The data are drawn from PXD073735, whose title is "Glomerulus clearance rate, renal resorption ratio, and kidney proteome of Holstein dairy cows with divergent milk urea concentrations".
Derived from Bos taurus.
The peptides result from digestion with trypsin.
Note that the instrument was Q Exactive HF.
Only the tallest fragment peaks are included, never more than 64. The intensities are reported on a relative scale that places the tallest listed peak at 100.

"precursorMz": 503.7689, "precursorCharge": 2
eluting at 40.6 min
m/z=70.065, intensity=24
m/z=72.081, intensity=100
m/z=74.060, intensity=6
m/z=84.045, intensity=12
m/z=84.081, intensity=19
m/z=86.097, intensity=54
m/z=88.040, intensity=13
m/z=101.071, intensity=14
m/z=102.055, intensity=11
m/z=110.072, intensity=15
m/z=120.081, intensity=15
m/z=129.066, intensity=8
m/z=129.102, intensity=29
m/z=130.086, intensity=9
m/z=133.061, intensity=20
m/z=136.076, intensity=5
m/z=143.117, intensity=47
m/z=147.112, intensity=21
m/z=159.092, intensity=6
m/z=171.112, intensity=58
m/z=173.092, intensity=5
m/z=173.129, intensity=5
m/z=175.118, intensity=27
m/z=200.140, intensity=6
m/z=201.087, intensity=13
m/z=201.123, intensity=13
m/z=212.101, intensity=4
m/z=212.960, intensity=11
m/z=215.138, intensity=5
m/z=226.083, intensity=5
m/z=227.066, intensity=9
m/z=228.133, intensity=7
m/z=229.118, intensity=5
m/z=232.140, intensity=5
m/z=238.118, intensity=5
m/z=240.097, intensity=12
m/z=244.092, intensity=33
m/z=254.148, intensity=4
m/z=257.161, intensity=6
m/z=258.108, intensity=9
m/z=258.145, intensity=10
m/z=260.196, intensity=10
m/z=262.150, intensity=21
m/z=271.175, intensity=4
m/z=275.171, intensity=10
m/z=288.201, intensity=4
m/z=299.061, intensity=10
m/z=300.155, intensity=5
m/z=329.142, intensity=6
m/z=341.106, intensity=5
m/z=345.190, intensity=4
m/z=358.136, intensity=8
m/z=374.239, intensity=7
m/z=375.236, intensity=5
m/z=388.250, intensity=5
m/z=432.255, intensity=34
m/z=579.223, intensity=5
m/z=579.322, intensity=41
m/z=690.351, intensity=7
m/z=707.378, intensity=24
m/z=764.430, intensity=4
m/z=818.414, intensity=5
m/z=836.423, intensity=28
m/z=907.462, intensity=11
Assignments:
175.118 y1
262.150 y2
375.236 y3
432.255 y4
579.322 y5
707.378 y6
836.423 y7
907.462 y8
171.112 b2
300.155 b3
690.351 y6-NH3
345.190 y6-H2O++
818.414 y7-H2O
143.117 a2
173.092 internal-AE-CO
173.129 internal-IS-CO
201.087 internal-AE
201.123 internal-IS
240.097 internal-EQ-H2O
258.108 internal-EQ
258.145 internal-GIS
329.142 internal-AEQ
72.081 imm(V)
84.045 imm(E-H2O)
86.097 imm(L/I)
101.071 imm(Q)
102.055 imm(E)
120.081 imm(F)
Proposed sequence: VAEQFGISR
P(correct): 99%
Error: -1.1 ppm | Matched intensity: 63% | Bond coverage: 8 of 8 | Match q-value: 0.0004 | Observed mass: 1005.523 Da